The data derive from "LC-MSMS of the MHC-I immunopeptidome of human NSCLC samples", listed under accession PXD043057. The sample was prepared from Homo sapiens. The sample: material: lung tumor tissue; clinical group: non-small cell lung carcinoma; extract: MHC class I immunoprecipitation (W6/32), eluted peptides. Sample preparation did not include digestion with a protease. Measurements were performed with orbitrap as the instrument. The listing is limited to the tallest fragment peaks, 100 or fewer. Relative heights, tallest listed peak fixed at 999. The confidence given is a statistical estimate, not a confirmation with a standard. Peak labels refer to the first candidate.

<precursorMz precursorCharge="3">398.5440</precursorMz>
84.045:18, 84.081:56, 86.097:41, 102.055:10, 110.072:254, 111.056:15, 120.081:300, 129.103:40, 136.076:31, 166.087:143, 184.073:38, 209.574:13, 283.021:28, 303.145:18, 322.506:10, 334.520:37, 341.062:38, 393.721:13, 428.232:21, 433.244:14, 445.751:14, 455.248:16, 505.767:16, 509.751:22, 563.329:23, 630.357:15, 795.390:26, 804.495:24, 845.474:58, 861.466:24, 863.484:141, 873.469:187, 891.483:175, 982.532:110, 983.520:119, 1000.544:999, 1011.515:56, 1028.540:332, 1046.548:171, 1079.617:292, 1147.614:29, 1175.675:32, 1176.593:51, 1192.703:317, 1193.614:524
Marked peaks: y1 +F 166.087, y2 +H 303.145, b7 891.483, b8 +H 1028.540, b6-H2O++ 393.721, b7-H2O 873.469, b8-NH3 1011.515, b8-H2O++ 505.767, a7 863.484, a8 1000.544, precursor 1193.614, imm(E-H2O) 84.045, imm(K-NH3) 84.081, imm(E) 102.055, imm(H) 110.072, imm(F) 120.081
What it could be: {"RRKEFSSHF": "90%"}
Calculated mass: 1192.6101 Da | Precursor mass error: +0.0 ppm | Share of listed intensity explained: 66% | Cleavages seen: 2 of 8 | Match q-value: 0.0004 | Source protein: F-box only protein 30 (FBXO30, Q8TB52) | Location: 528-536 | Species: Homo sapiens | Order taken from the database: R1-S7